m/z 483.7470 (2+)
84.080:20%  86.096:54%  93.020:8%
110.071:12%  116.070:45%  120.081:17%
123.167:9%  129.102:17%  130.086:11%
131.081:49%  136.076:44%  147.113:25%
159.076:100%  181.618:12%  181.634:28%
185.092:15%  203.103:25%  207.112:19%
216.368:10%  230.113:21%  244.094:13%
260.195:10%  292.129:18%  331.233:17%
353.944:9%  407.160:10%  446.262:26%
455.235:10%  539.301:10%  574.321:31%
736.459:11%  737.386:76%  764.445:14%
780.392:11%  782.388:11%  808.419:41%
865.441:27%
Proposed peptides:
#1 TGAYQDALK	secure, 99%
Mods: none; Chemical formula: C42H67N11O15; Precursor error: -2.4 ppm; Explained intensity: 68%; Bonds covered: 8 of 8; Stretches of unproven order: none
Peak identities:
| m/z | ion |
|---|---|
| 159.076 | b2 |
| 737.386 | y6 |
| 86.096 | imm(L/I) |
| 131.081 | a2 |
| 136.076 | imm(Y) |
| 808.419 | y7 |
| 574.321 | y5 |
| 865.441 | y8 |
| 446.262 | y4 |
| 147.113 | y1 |
| 230.113 | b3 |
| 84.080 | imm(K-NH3) |
| 292.129 | int(YQ) |
| 129.102 | y1-H2O |
| 331.233 | y3 |
| 244.094 | int(QD) |
| 130.086 | y1-NH3 |
| 260.195 | y2 |

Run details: This one is from Arabidopsis thaliana. Conditions of this sample: genotype: DCS2 overexpression (YFP tag); treatment: immunoprecipitation bait DCS2 (YFP tag). The proteins were cleaved with trypsin. The measurements used Orbitrap Fusion as the mass spectrometer and HCD for fragmentation.